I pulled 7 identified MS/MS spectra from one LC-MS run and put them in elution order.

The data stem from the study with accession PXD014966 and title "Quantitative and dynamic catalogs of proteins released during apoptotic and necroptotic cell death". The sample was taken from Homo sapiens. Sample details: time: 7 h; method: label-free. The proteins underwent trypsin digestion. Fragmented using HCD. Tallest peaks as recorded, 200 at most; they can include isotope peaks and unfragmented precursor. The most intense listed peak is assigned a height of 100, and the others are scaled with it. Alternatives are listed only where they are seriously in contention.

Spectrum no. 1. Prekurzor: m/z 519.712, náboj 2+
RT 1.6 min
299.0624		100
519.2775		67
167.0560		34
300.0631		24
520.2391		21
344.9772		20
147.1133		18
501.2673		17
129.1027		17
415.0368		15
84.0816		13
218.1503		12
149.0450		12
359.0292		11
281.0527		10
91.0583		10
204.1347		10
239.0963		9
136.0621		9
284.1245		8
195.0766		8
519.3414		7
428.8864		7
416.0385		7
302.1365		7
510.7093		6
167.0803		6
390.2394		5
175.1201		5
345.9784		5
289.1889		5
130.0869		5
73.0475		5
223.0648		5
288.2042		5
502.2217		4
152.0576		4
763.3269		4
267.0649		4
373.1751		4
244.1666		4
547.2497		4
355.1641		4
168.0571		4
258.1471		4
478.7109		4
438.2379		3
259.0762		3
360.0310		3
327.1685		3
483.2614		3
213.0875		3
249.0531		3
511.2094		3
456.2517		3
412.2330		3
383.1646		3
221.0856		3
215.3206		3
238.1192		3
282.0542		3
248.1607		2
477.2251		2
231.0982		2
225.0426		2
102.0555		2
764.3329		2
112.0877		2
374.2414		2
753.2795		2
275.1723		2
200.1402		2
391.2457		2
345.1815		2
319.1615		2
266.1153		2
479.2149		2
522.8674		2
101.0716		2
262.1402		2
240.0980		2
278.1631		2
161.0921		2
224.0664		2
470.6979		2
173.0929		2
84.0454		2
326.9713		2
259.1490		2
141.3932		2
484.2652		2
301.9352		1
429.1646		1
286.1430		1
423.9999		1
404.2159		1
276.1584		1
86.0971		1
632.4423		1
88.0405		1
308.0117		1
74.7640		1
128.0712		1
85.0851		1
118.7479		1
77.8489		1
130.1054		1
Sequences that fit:
- QM[Oxidation]DTNNDGK	fairly high
Ion assignments:
84.0454: Imm-Q-NH3
84.0816: Imm-K-NH3
85.0851: Imm-K-NH3 isotope
88.0405: Imm-D
101.0716: a_1
129.1027: y_1-H2O
130.0869: y_1-NH3
130.1054: y_1-H2O isotope
147.1133: y_1
204.1347: y_2
259.0762: b_2-NH3
302.1365: y_3-NH3
319.1615: y_3
510.7093: p-H2O^2+
511.2094: p-H2O^2+ isotope
547.2497: y_5
763.3269: y_7
764.3329: y_7 isotope

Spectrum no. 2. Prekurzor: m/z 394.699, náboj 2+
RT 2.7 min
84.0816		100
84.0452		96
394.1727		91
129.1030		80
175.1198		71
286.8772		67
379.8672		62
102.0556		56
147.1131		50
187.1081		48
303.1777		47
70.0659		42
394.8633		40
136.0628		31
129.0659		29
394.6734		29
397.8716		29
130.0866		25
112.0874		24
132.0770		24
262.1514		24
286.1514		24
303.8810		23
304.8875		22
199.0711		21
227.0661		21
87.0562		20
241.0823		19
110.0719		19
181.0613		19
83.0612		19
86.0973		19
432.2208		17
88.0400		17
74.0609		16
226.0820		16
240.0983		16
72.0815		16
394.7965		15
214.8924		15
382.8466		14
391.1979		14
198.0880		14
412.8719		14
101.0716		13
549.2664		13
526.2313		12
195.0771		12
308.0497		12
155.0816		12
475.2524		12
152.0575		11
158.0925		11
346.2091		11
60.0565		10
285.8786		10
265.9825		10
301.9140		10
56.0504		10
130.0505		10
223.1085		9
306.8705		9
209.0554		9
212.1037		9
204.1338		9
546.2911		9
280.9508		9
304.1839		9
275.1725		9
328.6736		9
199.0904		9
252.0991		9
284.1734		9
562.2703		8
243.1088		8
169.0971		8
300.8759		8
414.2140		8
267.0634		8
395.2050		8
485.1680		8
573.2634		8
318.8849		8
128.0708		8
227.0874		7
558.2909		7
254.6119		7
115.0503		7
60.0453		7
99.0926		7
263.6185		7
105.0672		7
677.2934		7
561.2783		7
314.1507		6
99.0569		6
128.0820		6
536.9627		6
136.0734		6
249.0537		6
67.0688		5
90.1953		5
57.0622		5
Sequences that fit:
- NQAEAQK	fairly high
Ion assignments:
84.0452: Imm-E-H2O
84.0816: Imm-K-NH3
87.0562: a_1
101.0716: Imm-Q
102.0556: Imm-E
129.1030: y_1-H2O
130.0866: y_1-NH3
147.1131: y_1
226.0820: b_2-NH3
243.1088: b_2
275.1725: y_2
286.1514: a_3
314.1507: b_3
328.6736: y_6-H2O^2+
346.2091: y_3
475.2524: y_4
546.2911: y_5

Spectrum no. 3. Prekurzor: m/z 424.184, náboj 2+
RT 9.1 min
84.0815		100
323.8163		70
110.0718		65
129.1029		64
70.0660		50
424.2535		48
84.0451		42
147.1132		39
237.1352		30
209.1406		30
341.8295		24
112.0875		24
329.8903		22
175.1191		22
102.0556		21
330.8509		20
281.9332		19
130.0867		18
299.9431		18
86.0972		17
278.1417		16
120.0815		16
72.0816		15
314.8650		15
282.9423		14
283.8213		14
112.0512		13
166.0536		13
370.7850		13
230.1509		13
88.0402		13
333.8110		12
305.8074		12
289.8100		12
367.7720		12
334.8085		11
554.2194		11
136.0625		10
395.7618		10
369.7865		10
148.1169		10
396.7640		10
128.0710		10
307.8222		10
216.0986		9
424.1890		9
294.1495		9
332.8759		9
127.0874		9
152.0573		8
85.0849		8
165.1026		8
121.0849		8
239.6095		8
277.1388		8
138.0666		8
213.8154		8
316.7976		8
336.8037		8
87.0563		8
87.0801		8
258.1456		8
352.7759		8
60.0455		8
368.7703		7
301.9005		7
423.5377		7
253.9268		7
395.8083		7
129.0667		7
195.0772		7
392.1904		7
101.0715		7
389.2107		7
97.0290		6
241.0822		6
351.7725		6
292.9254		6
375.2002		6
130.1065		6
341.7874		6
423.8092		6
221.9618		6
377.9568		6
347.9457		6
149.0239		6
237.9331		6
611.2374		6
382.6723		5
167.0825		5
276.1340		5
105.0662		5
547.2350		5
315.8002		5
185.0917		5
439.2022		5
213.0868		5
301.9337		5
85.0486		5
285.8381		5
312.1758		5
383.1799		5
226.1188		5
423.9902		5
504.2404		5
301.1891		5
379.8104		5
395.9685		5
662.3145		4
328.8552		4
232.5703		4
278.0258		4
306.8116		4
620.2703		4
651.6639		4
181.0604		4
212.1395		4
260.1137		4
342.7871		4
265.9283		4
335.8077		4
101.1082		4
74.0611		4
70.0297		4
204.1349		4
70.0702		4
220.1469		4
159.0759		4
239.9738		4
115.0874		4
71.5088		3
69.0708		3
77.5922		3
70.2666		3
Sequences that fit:
- HVSDDM[Oxidation]K	high
Ion assignments:
60.0455: Imm-S
72.0816: Imm-V
84.0815: Imm-K-NH3
85.0849: Imm-K-NH3 isotope
88.0402: Imm-D
101.1082: Imm-K
110.0718: Imm-H
129.1029: y_1-H2O
130.0867: y_1-NH3
130.1065: y_1-H2O isotope
147.1132: y_1
148.1169: y_1 isotope
209.1406: a_2
230.1509: y_2-CH4SO
237.1352: b_2
294.1495: y_2
424.1890: p^2+
547.2350: y_5-CH4SO
554.2194: b_5
611.2374: y_5

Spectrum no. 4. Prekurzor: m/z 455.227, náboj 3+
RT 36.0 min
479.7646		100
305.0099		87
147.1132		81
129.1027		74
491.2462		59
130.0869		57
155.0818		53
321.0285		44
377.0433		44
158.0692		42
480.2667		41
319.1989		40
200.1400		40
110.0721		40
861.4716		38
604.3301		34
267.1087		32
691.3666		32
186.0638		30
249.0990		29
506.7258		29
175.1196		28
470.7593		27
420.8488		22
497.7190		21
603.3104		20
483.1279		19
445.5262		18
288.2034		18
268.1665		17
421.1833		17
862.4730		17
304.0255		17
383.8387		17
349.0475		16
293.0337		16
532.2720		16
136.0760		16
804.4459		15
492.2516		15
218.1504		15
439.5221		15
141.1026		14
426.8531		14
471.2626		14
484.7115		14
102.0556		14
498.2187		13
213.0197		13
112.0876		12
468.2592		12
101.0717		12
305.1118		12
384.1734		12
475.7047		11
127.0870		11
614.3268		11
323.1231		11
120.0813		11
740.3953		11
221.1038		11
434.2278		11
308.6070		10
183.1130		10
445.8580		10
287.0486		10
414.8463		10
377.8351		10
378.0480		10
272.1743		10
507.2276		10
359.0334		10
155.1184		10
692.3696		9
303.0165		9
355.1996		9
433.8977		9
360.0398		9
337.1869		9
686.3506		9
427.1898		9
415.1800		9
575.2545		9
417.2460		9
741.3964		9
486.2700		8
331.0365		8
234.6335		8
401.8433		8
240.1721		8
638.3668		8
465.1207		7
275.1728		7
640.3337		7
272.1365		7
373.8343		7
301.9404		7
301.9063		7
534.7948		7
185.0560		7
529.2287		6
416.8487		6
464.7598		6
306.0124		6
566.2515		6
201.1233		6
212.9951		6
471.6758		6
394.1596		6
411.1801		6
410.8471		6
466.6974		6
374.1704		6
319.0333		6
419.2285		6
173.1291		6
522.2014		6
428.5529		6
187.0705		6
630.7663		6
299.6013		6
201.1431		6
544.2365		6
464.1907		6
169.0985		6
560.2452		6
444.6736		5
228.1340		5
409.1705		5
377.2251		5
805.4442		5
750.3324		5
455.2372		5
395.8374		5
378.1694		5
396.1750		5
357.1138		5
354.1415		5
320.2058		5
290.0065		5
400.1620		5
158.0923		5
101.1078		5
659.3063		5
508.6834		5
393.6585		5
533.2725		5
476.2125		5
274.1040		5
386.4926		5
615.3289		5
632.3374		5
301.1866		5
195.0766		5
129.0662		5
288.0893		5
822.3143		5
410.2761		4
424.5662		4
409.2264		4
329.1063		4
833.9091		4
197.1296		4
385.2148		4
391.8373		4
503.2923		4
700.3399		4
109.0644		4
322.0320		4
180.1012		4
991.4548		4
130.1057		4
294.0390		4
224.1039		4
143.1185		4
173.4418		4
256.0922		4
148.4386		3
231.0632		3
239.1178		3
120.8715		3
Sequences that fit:
- RDLTQM[Oxidation]ADELR	fairly high
Ion assignments:
101.0717: Imm-Q
102.0556: Imm-E
112.0876: Imm-R-NH3
158.0923: y_1-NH3
175.1196: y_1
234.6335: b_4-H2O^2+
272.1365: b_2
288.2034: y_2
417.2460: y_3
468.2592: b_4-H2O
486.2700: b_4
532.2720: y_4
533.2725: y_4 isotope
603.3104: y_5
614.3268: b_5
615.3289: b_5 isotope
686.3506: y_6-CH4SO

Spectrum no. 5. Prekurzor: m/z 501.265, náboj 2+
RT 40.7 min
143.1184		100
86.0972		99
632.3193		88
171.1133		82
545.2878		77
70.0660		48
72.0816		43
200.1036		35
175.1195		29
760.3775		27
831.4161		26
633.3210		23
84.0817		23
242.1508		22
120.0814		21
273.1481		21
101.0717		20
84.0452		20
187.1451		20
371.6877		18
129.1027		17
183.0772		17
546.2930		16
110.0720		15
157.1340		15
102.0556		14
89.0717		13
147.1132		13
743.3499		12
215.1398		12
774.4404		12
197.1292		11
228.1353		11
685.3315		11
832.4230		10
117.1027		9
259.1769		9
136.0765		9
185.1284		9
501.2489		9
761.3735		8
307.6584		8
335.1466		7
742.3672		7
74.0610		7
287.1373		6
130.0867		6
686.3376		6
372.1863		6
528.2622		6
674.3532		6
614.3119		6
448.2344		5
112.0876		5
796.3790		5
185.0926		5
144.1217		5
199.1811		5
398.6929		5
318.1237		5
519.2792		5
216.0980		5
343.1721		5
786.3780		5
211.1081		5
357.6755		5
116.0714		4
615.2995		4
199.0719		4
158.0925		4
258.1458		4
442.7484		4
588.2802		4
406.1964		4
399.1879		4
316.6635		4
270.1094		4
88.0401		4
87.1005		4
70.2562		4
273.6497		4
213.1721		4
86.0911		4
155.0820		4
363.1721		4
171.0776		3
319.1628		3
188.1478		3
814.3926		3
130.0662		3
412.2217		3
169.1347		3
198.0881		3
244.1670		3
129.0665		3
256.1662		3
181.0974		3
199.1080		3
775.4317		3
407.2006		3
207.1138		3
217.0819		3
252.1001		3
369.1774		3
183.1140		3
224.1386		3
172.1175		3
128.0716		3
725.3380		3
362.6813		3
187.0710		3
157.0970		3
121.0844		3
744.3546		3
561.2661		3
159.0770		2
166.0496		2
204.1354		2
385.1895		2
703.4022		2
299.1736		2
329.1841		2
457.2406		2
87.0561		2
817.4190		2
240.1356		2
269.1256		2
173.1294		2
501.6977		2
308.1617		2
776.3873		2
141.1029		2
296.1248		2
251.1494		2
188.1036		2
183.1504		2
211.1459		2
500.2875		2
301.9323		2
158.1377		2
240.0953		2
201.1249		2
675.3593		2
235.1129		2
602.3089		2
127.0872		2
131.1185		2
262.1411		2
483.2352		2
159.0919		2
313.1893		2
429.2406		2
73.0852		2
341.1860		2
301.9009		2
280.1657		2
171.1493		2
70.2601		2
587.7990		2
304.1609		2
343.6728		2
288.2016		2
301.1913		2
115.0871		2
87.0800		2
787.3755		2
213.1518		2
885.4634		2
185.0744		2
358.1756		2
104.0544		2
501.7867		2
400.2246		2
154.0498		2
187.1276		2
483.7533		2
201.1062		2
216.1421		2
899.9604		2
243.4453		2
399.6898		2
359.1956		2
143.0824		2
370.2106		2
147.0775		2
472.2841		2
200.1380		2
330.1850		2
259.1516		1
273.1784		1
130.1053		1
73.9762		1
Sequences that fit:
- GLAQSPLC[Carbamidomethyl]R	high
Ion assignments:
70.0660: Imm-P
84.0452: Imm-Q-NH3
86.0972: Imm-L/I
87.1005: Imm-L/I isotope
101.0717: Imm-Q
112.0876: Imm-R-NH3
143.1184: a_2
144.1217: a_2 isotope
157.0970: int(SP-CO)
157.1340: int(LA-CO)
158.0925: y_1-NH3
158.1377: int(LA-CO) isotope
171.1133: b_2
172.1175: b_2 isotope
175.1195: y_1
183.1504: int(PL-CO)
185.0926: int(SP)
185.1284: int(LA)
188.1036: int(QS-CO)
198.0881: int(QS-H2O)
200.1036: int(AQ)
201.1062: int(AQ) isotope
211.1459: int(PL)
216.0980: int(QS)
224.1386: b_3-H2O
242.1508: b_3
269.1256: int(AQS-H2O)
273.1481: y_4^2+
273.6497: y_4^2+ isotope
287.1373: int(AQS)
307.6584: y_5-H2O^2+
308.1617: y_5-H2O^2+ isotope
313.1893: int(LAQ)
316.6635: y_5^2+
318.1237: y_2-NH3
335.1466: y_2
370.2106: b_4
371.6877: y_6-H2O^2+
372.1863: y_6-H2O^2+ isotope
448.2344: y_3
457.2406: b_5
528.2622: y_4-NH3
545.2878: y_4
546.2930: y_4 isotope
614.3119: y_5-H2O
615.2995: y_5-NH3
632.3193: y_5
633.3210: y_5 isotope
742.3672: y_6-H2O
743.3499: y_6-NH3
744.3546: y_6-NH3 isotope
760.3775: y_6
814.3926: y_7-NH3
831.4161: y_7
832.4230: y_7 isotope

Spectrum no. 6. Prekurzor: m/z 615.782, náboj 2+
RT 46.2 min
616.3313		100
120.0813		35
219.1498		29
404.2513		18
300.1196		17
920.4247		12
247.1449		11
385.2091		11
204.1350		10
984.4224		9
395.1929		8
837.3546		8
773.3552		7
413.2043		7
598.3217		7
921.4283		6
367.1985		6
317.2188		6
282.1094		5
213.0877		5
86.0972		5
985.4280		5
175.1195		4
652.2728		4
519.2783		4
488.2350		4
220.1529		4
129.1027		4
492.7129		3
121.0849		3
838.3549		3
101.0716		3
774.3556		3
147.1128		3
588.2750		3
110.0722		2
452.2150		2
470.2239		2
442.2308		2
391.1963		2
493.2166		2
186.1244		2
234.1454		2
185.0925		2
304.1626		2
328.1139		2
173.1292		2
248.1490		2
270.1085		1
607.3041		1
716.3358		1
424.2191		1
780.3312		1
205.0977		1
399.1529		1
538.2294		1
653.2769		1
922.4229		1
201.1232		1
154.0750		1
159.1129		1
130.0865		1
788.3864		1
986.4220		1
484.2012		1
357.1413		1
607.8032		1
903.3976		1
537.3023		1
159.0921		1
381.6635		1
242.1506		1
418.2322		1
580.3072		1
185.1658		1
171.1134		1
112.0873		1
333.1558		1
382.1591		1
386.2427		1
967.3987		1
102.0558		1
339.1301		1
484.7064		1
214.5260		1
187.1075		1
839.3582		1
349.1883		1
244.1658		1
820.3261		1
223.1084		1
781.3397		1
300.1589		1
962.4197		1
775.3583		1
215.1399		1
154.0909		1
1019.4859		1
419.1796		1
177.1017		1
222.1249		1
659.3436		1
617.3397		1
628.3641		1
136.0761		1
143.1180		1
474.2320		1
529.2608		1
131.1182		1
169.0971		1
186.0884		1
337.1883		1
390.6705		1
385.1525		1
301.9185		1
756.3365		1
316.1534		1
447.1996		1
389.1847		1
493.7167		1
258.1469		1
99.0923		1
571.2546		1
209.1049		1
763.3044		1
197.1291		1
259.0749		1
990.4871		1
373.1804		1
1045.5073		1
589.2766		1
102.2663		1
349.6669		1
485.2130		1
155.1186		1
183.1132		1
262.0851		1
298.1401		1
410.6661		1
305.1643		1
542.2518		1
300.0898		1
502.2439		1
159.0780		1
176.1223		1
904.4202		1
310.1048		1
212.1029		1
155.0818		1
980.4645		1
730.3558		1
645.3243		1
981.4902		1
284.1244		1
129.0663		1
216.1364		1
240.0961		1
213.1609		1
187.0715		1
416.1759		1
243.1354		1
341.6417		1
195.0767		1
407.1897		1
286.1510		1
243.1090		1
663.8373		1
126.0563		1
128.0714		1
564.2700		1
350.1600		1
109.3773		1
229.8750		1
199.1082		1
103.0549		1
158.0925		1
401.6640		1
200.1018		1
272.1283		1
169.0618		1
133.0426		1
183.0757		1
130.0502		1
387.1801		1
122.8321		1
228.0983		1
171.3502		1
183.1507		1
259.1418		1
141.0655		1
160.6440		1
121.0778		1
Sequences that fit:
- FVFGQNM[Oxidation]SER	high
Ion assignments:
101.0716: Imm-Q
102.0558: Imm-E
112.0873: Imm-R-NH3
120.0813: Imm-F
121.0849: Imm-F isotope
158.0925: y_1-NH3
175.1195: y_1
176.1223: y_1 isotope
219.1498: a_2
220.1529: a_2 isotope
247.1449: b_2
248.1490: b_2 isotope
286.1510: y_2-H2O
304.1626: y_2
305.1643: y_2 isotope
333.1558: int(FGQ)
373.1804: y_3-H2O
381.6635: y_6-H2O^2+
382.1591: y_6-NH3^2+
387.1801: y_7-CH4SO^2+
390.6705: y_6^2+
391.1963: y_3
410.6661: y_7-NH3^2+
419.1796: y_7^2+
447.1996: int(FGQN)
474.2320: y_4-CH4SO
484.2012: y_8-NH3^2+
484.7064: y_8-NH3^2+ isotope
492.7129: y_8^2+
493.2166: y_8^2+ isotope
493.7167: y_8^2+ 2nd isotope
538.2294: y_4
542.2518: y_9^2+
588.2750: y_5-CH4SO
589.2766: y_5-CH4SO isotope
652.2728: y_5
653.2769: y_5 isotope
716.3358: y_6-CH4SO
763.3044: y_6-NH3
773.3552: y_7-CH4SO
774.3556: y_7-CH4SO isotope
775.3583: y_7-CH4SO 2nd isotope
780.3312: y_6
781.3397: y_6 isotope
820.3261: y_7-NH3
837.3546: y_7
838.3549: y_7 isotope
839.3582: y_7 2nd isotope
920.4247: y_8-CH4SO
921.4283: y_8-CH4SO isotope
967.3987: y_8-NH3
984.4224: y_8
985.4280: y_8 isotope

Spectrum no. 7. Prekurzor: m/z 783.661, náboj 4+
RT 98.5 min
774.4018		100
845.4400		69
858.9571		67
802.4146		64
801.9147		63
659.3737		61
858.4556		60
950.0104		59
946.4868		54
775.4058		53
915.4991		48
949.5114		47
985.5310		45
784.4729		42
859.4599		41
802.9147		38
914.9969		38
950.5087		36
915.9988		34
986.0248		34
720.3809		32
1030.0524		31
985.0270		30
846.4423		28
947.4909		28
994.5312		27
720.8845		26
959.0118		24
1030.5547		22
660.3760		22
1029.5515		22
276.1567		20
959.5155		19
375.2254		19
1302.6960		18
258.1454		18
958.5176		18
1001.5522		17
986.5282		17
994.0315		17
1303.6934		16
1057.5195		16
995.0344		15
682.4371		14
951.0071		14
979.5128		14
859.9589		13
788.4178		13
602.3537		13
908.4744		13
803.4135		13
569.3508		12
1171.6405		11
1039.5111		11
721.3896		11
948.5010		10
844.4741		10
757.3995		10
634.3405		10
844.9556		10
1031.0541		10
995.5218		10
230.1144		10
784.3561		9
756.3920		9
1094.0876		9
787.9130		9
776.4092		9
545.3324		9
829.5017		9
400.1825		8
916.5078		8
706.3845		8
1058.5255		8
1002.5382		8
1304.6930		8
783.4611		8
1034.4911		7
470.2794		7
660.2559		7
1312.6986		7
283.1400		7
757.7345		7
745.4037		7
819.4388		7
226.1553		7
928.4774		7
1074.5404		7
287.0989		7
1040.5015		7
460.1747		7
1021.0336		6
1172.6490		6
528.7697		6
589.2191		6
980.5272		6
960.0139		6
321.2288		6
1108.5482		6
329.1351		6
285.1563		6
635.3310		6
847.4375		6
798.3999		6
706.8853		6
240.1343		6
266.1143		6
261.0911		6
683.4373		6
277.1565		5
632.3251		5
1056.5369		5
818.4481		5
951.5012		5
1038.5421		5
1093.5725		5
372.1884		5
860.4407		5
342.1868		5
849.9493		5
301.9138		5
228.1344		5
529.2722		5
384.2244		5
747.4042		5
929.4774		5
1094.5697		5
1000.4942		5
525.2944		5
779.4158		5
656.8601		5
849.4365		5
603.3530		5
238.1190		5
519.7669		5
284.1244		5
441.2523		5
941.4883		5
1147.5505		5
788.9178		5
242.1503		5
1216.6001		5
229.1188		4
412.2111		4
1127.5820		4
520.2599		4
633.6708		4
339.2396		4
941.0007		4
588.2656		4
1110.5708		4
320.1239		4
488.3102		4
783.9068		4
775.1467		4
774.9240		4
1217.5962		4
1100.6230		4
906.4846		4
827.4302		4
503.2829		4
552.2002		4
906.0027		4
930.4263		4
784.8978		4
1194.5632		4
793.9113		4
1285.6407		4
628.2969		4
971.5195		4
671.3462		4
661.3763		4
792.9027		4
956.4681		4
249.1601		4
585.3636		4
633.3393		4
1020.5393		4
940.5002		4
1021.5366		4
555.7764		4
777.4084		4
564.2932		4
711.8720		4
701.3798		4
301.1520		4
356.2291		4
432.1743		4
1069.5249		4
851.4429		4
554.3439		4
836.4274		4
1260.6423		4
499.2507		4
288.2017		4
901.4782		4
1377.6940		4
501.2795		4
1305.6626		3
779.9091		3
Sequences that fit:
- KPLMVLFGDVAMHYILSAAQTADGGGLVEK	high
Ion assignments:
226.1553: b_2
228.1344: int(GGL)
229.1188: int(VE)
230.1144: int(QT)
249.1601: int(YI-CO)
258.1454: y_2-H2O
276.1567: y_2
277.1565: int(YI)
283.1400: int(AQT-H2O)
285.1563: int(GGGL)
287.0989: int(DGGG)
301.1520: int(AQT)
320.1239: int(FGD)
321.2288: b_3-H2O
339.2396: b_3
342.1868: int(PLM)
372.1884: int(AAQT)
375.2254: y_3
432.1743: int(MHY)
441.2523: int(PLMV)
470.2794: b_4
488.3102: y_4
501.2795: b_9^2+
528.7697: y_11-H2O^2+
529.2722: y_11-H2O^2+ isotope
545.3324: y_5
564.2932: y_12-H2O^2+
569.3508: b_5
602.3537: y_6
603.3530: y_6 isotope
659.3737: y_7
660.3760: y_7 isotope
661.3763: y_7 2nd isotope
682.4371: b_6
683.4373: b_6 isotope
711.8720: b_13-NH3^2+
720.3809: b_13^2+
720.8845: b_13^2+ isotope
721.3896: b_13^2+ 2nd isotope
756.3920: y_8-H2O
774.4018: y_8
775.4058: y_8 isotope
776.4092: y_8 2nd isotope
777.4084: y_8 3rd isotope
779.4158: p-NH3^4+
792.9027: b_14-H2O^2+
801.9147: b_14^2+
802.4146: b_14^2+ isotope
802.9147: b_14^2+ 2nd isotope
803.4135: b_14^2+ 3rd isotope
827.4302: y_9-H2O
829.5017: b_7
845.4400: y_9
846.4423: y_9 isotope
849.9493: b_15-NH3^2+
858.4556: b_15^2+
858.9571: b_15^2+ isotope
859.4599: b_15^2+ 2nd isotope
859.9589: b_15^2+ 3rd isotope
906.0027: b_16-H2O^2+
906.4846: b_16-NH3^2+
914.9969: b_16^2+
915.4991: b_16^2+ isotope
915.9988: b_16^2+ 2nd isotope
916.5078: b_16^2+ 3rd isotope
928.4774: y_10-H2O
929.4774: y_10-H2O isotope
946.4868: y_10
947.4909: y_10 isotope
948.5010: y_10 2nd isotope
949.5114: b_17-H2O^2+
950.0104: b_17-H2O^2+ isotope
950.5087: b_17-H2O^2+ 2nd isotope
951.0071: b_17-H2O^2+ 3rd isotope
958.5176: b_17^2+
959.0118: b_17^2+ isotope
959.5155: b_17^2+ 2nd isotope
960.0139: b_17^2+ 3rd isotope
985.0270: b_18-H2O^2+
985.5310: b_18-NH3^2+
986.0248: b_18-NH3^2+ isotope
986.5282: b_18-NH3^2+ 2nd isotope
994.0315: b_18^2+
994.5312: b_18^2+ isotope
995.0344: b_18^2+ 2nd isotope
1001.5522: b_9
1020.5393: b_19-H2O^2+
1021.0336: b_19-NH3^2+
1021.5366: b_19-NH3^2+ isotope
1029.5515: b_19^2+
1030.0524: b_19^2+ isotope
1030.5547: b_19^2+ 2nd isotope
1031.0541: b_19^2+ 3rd isotope
1056.5369: y_11-H2O
1057.5195: y_11-NH3
1058.5255: y_11-NH3 isotope
1074.5404: y_11
1093.5725: b_20^2+
1100.6230: b_10
1127.5820: y_12-H2O
1285.6407: y_14-H2O
1302.6960: b_12
1303.6934: b_12 isotope
1304.6930: b_12 2nd isotope